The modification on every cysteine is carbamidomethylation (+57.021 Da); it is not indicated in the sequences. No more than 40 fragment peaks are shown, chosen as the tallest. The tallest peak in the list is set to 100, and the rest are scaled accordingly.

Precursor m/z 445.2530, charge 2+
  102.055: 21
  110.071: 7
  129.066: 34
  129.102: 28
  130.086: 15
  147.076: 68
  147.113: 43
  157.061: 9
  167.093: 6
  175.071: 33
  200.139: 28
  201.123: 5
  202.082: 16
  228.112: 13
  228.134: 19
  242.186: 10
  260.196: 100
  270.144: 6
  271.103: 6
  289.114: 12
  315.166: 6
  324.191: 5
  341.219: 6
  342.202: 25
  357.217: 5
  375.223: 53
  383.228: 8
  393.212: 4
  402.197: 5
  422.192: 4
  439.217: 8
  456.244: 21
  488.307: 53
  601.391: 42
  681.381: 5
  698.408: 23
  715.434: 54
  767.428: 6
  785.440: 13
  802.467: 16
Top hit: SSNLLDLK
Estimated confidence: very strong
Modifications: none | Monoisotopic mass: 888.4916 Da | Error: -0.2 ppm | Share of listed intensity explained: 84% | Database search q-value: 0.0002
Labelled peaks: y1 at 147.113 | y2 at 260.196 | y3 at 375.223 | y4 at 488.307 | y5 at 601.391 | y6 at 715.434 | y7 at 802.467 | b2 at 175.071 | b3 at 289.114 | b4 at 402.197 | y1-H2O at 129.102 | y1-NH3 at 130.086 | y2-H2O at 242.186 | y3-H2O at 357.217 | y6-NH3 at 698.408 | y7-NH3 at 785.440 | b2-H2O at 157.061 | b3-H2O at 271.103 | a2 at 147.076 | NL-CO internal at 200.139 | SN internal at 202.082 | NL internal at 228.134 | SNL internal at 315.166 | NLL internal at 341.219 | LLD internal at 342.202 | NLLD internal at 456.244

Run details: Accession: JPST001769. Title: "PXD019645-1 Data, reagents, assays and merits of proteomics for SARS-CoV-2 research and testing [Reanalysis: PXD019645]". Digestion: trypsin. For these measurements the instrument was Orbitrap Fusion Lumos.